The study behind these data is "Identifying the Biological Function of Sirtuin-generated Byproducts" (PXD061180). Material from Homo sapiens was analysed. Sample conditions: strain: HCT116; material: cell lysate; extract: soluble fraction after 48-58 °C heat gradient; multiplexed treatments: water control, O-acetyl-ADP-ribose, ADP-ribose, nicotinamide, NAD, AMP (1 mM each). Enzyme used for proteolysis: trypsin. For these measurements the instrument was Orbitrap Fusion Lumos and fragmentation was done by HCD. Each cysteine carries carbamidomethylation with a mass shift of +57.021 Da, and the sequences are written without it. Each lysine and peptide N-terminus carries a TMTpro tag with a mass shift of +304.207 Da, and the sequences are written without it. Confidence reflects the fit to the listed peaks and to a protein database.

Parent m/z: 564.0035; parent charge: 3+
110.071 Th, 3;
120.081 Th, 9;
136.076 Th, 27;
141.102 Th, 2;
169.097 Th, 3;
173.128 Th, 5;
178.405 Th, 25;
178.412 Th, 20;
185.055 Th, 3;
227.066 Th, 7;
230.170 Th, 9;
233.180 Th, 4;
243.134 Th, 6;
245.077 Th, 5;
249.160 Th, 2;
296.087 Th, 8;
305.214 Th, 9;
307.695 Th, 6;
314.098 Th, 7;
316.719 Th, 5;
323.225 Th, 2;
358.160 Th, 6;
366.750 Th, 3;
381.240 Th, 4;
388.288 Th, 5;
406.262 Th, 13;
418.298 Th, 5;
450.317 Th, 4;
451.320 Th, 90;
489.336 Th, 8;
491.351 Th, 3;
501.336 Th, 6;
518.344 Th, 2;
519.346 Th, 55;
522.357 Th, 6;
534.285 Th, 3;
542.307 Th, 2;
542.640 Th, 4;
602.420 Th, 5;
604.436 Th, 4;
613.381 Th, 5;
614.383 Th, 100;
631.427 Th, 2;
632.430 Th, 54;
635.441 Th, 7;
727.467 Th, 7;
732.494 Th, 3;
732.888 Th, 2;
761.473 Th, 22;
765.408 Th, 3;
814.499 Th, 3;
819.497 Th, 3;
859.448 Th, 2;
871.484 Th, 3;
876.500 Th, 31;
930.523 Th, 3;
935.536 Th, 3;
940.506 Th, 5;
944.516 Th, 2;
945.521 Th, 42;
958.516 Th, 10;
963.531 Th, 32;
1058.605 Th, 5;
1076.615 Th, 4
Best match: TILEDSLYK
Confidence: firm, 99%
Modifications: only the fixed ones; Formula: C65[13C]14H130N12[15N]4O23; Error: +2.4 ppm; Matched intensity: 72%; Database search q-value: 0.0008; Protein: Anaphase-promoting complex subunit 4 (ANAPC4, Q9UJX5); Protein positions: 589-597; Organism: Homo sapiens; Peptide ends: one end was not made by the enzyme
Fragment annotation: {"136.076": "imm(Y)", "227.066": "int. ED-H2O", "243.134": "int. LE", "245.077": "int. ED", "305.214": "tag ion", "307.695": "y2++", "358.160": "int. LED", "406.262": "b1", "451.320": "y1", "491.351": "a2", "501.336": "b2-H2O", "519.346": "b2", "604.436": "a3", "614.383": "y2", "632.430": "b3", "727.467": "y3", "761.473": "b4", "814.499": "y4", "876.500": "b5", "935.536": "a6", "945.521": "b6-H2O", "963.531": "b6", "1058.605": "b7-H2O", "1076.615": "b7"}